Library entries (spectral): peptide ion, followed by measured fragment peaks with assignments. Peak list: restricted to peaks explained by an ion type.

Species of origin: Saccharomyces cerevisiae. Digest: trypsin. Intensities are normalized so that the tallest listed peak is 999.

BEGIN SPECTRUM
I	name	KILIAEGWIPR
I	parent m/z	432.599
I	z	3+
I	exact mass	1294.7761
102.055 | 447 (E immonium) / 112.087 | 107 (R-NH3 immonium) / 157.135 | 112 (internal IA-CO) / 158.093 | 163 (y1-NH3) / 159.092 | 578 (W immonium) /
175.120 | 898 (y1) / 185.129 | 101 (internal IA) / 201.088 | 72 (internal AE) / 216.115 | 101 (internal GW-CO) / 244.109 | 178 (internal GW) /
255.147 | 144 (y2-NH3) / 272.173 | 999 (y2) / 277.658 | 105 (y4-NH3^2) / 286.175 | 71 (y4^2) / 355.270 | 86 (b3) /
385.258 | 647 (y3) / 440.361 | 59 (a4) / 468.355 | 219 (b4) / 511.400 | 74 (a5) / 539.394 | 238 (b5) /
571.340 | 248 (y4) / 628.359 | 630 (y5) / 725.461 | 109 (b7) / 739.388 | 96 (y6-H2O) / 757.403 | 135 (y6) /
911.543 | 81 (b8)
END SPECTRUM
Probability: 0.99

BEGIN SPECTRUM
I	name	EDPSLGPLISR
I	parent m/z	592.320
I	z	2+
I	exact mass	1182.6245
102.055 | 119 (a1) / 175.119 | 119 (y1) / 470.289 | 366 (y9^2) / 585.376 | 326 (y5) / 642.396 | 999 (y6) /
755.489 | 445 (y7) / 842.519 | 353 (y8) / 939.572 | 247 (y9)
END SPECTRUM
Probability: 0.99

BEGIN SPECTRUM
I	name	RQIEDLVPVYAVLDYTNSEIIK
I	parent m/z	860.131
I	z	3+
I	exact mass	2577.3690
130.087 | 51 (y1-NH3) / 136.076 | 384 (Y immonium) / 147.113 | 85 (y1) / 169.134 | 144 (internal VP-CO) / 197.129 | 190 (internal VP) /
199.181 | 84 (internal II-CO) / 227.176 | 102 (internal II) / 235.109 | 49 (internal YA) / 260.198 | 77 (y2) / 360.192 | 203 (internal PVY) /
427.742 | 85 (b7^2) / 431.231 | 180 (internal PVYA) / 476.268 | 130 (b8^2) / 525.808 | 84 (b9^2) / 530.303 | 43 (internal PVYAV) /
589.360 | 66 (y5) / 598.338 | 46 (b10-H2O^2) / 607.338 | 111 (b10^2) / 642.323 | 124 (b5) / 642.854 | 101 (b11^2) /
703.404 | 472 (y6) / 755.406 | 196 (b6) / 804.453 | 128 (y7) / 826.484 | 123 (a7) / 854.477 | 999 (b7) /
967.527 | 264 (y8) / 1050.601 | 353 (b9) / 1082.539 | 339 (y9) / 1195.636 | 335 (y10) / 1213.673 | 52 (b10) /
1284.702 | 143 (b11) / 1294.701 | 77 (y11) / 1365.728 | 48 (y12)
END SPECTRUM
Probability: 0.99